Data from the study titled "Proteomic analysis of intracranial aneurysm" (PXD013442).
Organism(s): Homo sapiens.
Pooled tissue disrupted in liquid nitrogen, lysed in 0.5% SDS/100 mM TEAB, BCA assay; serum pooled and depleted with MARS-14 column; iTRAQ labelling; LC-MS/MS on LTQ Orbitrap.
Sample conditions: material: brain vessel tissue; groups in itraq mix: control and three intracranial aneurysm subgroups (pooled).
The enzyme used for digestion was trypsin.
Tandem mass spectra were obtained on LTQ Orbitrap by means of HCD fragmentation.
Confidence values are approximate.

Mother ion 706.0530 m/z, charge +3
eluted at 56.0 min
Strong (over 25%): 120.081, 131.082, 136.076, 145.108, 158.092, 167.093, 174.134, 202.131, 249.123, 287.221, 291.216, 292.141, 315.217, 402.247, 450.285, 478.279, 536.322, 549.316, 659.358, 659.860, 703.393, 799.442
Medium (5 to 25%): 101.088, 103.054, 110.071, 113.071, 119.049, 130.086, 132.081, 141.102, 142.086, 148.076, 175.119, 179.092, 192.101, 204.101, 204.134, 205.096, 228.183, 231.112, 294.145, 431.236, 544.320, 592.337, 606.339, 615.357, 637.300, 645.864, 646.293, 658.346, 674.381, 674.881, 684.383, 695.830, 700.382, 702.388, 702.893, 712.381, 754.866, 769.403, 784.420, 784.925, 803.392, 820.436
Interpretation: [iTRAQ4plex]-GIYAYGFEK[iTRAQ4plex]PSAIQQR, near certain
Monoisotopic mass: 2115.1357 Da
Precursor mass error: +0.7 ppm
Intensity explained: 65%
Bonds covered: 13 of 15
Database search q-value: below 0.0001
Measured neutral mass: 2115.137 Da
Order not fixed by the main ion series: F7-E8
Explained peaks:
136.076	Y immonium
799.442	y7
478.279	b3
450.285	a3
202.131	b1
659.860	b9 2+ 13C
659.358	b9 2+
315.217	b2
703.393	y11 2+ 13C
549.316	b4
536.322	y8 2+
120.081	F immonium
145.108	tag ion
174.134	a1
402.247	internal EK[iTRAQ4plex]
158.092	y1-NH3
287.221	a2
784.925	y12 2+ 13C
702.893	y11 2+
784.420	y12 2+
769.403	b6
702.388	y6
712.381	b5
175.119	y1
615.357	y5
544.320	y4
606.339	internal GFEK[iTRAQ4plex]
431.236	y3
700.382	precursor-NH3 3+
205.096	internal GF
674.881	y10 2+ 13C
674.381	y10 2+
592.337	y9-NH3 2+
684.383	y6-H2O